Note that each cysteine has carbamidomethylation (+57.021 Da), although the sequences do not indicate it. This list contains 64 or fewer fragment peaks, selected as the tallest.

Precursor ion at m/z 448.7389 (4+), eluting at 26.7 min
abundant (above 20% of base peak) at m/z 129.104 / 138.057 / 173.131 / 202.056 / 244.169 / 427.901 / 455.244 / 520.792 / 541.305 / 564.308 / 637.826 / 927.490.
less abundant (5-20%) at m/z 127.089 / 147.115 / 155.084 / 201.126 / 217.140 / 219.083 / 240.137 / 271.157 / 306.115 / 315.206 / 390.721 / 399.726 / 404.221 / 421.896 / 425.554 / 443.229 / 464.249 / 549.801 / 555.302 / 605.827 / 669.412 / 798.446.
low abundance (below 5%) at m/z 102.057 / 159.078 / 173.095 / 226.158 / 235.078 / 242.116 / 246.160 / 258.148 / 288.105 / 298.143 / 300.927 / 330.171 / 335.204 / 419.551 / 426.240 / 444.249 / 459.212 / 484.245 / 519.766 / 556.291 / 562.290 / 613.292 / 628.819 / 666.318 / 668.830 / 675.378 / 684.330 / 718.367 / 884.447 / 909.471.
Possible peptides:
1. VSAVVGTHTHVQTNDAR, 90%
Intensity explained: 3%
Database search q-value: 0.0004
Residues the ladder does not order: V1-A3, G6-D15, A16-R17
Explained peaks: b3-H2O 240.137; b3 258.148; y12++ 668.830; y2 246.160; y13++ 718.367

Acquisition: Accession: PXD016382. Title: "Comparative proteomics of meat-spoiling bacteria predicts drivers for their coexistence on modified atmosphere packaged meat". Experimental condition: material: bacterial cells; medium: meat simulation medium; time: exponential growth phase. Proteins were proteolysed with trypsin. These are HCD spectra acquired on Q Exactive HF-X.